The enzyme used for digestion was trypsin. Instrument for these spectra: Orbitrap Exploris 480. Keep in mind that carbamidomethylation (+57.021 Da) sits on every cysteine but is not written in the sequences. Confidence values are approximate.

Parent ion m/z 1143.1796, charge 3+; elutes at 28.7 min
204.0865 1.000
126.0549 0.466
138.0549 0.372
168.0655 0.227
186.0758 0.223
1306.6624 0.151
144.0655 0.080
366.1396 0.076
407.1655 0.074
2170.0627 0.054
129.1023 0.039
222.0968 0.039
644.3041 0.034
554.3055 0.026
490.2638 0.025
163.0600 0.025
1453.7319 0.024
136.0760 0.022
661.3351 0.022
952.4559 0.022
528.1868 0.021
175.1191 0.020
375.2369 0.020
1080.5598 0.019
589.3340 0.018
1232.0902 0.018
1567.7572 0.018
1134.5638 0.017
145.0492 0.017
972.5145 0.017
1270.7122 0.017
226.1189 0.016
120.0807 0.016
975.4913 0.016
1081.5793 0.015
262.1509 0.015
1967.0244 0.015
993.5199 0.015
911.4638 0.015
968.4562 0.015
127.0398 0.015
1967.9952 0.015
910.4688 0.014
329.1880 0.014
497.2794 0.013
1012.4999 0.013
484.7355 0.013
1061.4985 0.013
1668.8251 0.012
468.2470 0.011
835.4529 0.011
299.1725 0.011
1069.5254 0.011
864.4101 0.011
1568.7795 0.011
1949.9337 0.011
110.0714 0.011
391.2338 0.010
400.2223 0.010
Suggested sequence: AN[Glycan:HexNAc4Hex4]LTNFPESGTFVVDISR
Estimated confidence: 0.90
Formula: C143H227N27O69
Intensity explained: 71%
Bonds covered: 12 of 17
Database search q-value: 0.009
Order taken from the database: A1-L3, P7-E8, G10-T11, F12-V13
Peak assignments: 120.0807 (immonium F); 138.0549 (oxonium HexNAc fragment); 144.0655 (oxonium HexNAc fragment); 168.0655 (oxonium HexNAc-2H2O); 175.1191 (y1); 186.0758 (oxonium HexNAc-H2O); 204.0865 (oxonium HexNAc); 262.1509 (y2); 299.1725 (b3); 366.1396 (oxonium HexHexNAc); 375.2369 (y3); 400.2223 (b4); 490.2638 (y4); 497.2794 (y9^2+); 528.1868 (oxonium Hex2HexNAc); 589.3340 (y5); 644.3041 (b6-NH3); 661.3351 (b6); 835.4529 (y7); 993.5199 (y9); 1080.5598 (y10); 1306.6624 (y12); 1453.7319 (y13); 1567.7572 (y14); 1668.8251 (y15); 1967.0244 (Y0); 2170.0627 (Y1)